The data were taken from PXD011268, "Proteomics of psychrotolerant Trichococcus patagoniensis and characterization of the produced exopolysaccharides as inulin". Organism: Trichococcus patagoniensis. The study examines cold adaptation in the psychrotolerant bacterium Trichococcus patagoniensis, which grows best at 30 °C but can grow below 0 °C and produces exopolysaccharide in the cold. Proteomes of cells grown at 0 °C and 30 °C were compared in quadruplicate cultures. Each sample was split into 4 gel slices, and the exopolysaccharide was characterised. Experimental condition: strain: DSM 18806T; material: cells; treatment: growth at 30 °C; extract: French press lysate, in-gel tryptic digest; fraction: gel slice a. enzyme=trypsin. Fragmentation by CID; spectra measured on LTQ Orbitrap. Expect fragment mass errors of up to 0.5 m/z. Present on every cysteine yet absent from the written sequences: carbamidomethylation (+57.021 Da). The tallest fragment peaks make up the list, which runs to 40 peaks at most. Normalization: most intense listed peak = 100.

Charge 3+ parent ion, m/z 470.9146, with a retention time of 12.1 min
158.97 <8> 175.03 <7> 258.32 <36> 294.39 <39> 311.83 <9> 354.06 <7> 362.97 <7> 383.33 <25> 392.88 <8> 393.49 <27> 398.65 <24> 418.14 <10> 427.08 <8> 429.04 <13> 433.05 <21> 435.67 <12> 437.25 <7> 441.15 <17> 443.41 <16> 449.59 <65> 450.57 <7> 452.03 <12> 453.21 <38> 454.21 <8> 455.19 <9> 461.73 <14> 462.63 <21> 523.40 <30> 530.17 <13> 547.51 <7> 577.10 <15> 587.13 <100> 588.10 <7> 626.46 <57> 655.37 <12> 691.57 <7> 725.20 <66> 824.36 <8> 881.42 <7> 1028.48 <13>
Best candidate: TGVRPN[+0.9840]VVGM[+15.9949]HAR
Match confidence: 0.98
Error: +1.6 ppm | Bond coverage: 9 of 12 | Protein match: Aldehyde-alcohol dehydrogenase (C8U37_1337, A0A2T5I843) | Protein positions: 304-316 | Organism: Trichococcus patagoniensis | Observed mass: 1409.722 Da
Fragment ions:
158.97  b2
175.03  y1
258.32  b3
294.39  y5++
354.06  b7-H2O++
362.97  b7++
383.33  y3
393.49  y7++
418.14  y11+++
437.25  y12+++
441.15  b9++
530.17  y4
577.10  y10++
587.13  y5
588.10  y5 isotope
626.46  b6 or y11++
655.37  y12++
725.20  b7
824.36  b8
881.42  b9
1028.48  b10